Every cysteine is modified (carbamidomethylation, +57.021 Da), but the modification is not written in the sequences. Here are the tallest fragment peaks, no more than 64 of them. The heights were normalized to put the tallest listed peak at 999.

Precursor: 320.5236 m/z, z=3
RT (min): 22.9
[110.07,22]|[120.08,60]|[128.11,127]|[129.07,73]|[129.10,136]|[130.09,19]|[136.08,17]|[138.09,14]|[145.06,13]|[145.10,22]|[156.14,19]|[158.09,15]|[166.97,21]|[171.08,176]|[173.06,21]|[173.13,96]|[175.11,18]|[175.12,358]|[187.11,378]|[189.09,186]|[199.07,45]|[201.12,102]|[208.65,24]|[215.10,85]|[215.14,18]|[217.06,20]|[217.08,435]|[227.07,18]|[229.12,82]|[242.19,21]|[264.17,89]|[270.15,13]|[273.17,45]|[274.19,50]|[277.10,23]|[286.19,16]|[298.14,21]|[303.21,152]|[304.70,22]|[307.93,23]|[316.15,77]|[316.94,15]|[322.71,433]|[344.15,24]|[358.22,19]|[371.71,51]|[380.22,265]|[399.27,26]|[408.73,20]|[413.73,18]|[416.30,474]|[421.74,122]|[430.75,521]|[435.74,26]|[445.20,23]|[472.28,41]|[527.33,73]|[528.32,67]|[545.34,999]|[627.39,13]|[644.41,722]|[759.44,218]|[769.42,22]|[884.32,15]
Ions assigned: 175.12 -> y1 +R | 303.21 -> y2 +K | 416.30 -> y3 +L | 208.65 -> y3^2 | 545.34 -> y4 +E | 273.17 -> y4^2 | 644.41 -> y5 +V | 322.71 -> y5^2 | 759.44 -> y6 +D | 380.22 -> y6^2 | 430.75 -> y7^2 +T | 201.12 -> b2 +VT | 316.15 -> b3 +D | 158.09 -> y1-17 | 286.19 -> y2-17 | 399.27 -> y3-17 | 527.33 -> y4-18 | 264.17 -> y4-18^2 | 627.39 -> y5-17 | 371.71 -> y6-17^2 | 421.74 -> y7-18^2 | 298.14 -> b3-18 | 173.13 -> a2 | 187.11 -> internal DV-28 | 189.09 -> internal TD-28 | 199.07 -> internal TD-18 | 215.10 -> internal DV | 217.08 -> internal TD | 229.12 -> internal VE | 242.19 -> internal LK | 344.15 -> internal DVE | 445.20 -> internal TDVE
Candidate sequences:
#1 VTDVELKR - confident, 99%
Modifications: none
Monoisotopic mass: 958.5447 Da
Precursor error: +4.4 ppm
Share of listed intensity explained: 84%
Taxon: Homo sapiens
Stretches of unproven order: none

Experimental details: Taxon: Homo sapiens. Digestion was done with trypsin. Fragmentation | HCD.